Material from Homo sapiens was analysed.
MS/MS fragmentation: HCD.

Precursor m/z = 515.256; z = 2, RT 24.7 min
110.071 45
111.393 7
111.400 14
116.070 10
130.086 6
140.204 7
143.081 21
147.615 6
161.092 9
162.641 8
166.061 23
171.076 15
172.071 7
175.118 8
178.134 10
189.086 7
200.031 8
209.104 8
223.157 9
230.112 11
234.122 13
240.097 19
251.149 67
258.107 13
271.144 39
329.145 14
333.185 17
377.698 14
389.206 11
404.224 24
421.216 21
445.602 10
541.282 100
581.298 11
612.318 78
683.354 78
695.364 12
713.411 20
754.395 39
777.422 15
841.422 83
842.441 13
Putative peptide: STSAAAHAASR
Conf.: very strong
Modified residues: none
Monoisotopic mass: 1028.4999 Da
Intensity explained: 68%
Bonds covered: 8 of 10
Protein: Isocitrate dehydrogenase [NAD] subunit beta, mitochondrial (IDH3B, O43837)
Residues whose order the peaks leave open: S1-T2, A9-S10
Assigned peaks: y1 at 175.12, y3 at 333.19, y4 at 404.22, y5 at 541.28, y5++ at 271.14, y6 at 612.32, y7 at 683.35, y8 at 754.40, y8++ at 377.70, y9 at 841.42, y9++ at 421.22, b2 at 189.09, b2-H2O at 171.08, b3-H2O at 258.11, b4-H2O at 329.15, a2 at 161.09, internal AA at 143.08, internal AH at 209.10, internal SAA at 230.11, imm(H) at 110.07